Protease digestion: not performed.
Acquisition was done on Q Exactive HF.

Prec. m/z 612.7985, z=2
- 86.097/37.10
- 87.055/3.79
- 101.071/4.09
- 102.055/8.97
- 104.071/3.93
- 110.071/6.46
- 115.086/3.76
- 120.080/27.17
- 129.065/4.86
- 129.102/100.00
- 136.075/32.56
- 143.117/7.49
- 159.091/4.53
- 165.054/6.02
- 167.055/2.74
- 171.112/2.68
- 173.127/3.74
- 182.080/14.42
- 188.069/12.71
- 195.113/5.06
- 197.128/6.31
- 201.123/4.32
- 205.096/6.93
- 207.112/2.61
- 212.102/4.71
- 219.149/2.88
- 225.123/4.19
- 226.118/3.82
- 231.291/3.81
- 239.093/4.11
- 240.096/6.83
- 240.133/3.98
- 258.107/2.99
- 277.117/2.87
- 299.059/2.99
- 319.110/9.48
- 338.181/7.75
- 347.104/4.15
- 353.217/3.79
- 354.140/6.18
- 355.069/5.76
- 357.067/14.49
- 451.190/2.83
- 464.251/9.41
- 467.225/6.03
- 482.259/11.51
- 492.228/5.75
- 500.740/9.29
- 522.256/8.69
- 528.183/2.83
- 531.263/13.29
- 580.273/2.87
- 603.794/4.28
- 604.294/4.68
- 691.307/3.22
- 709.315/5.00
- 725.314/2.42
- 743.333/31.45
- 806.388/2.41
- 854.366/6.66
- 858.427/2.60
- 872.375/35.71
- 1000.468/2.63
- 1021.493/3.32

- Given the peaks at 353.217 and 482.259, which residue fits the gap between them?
  Here the gap is 129.042, a match for glutamate (E) with its residue mass of 129.043.

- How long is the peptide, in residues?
  9 residues.

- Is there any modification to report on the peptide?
  Yes. Modification(s): cyclisation to pyroglutamate on the N-terminus.

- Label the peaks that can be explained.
  182.08 → y1
338.18 → y2
467.23 → y3
743.33 → y5
872.38 → y6
1000.47 → y7
500.74 → y7^2
225.12 → b2
353.22 → b3
482.26 → b4
522.26 → b8^2
854.37 → y6-H2O
492.23 → y7-NH3^2
207.11 → b2-H2O
464.25 → b4-H2O
197.13 → a2
603.79 → precursor-H2O^2
277.12 → EF internal
86.10 → imm. L/I
101.07 → imm. Q
102.06 → imm. E
120.08 → imm. F
136.08 → imm. Y
604.29 → precursor-H2O^2+i

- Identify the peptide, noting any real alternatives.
  (-17.03)-QLKEEFERY
Confidence in the match: 0.99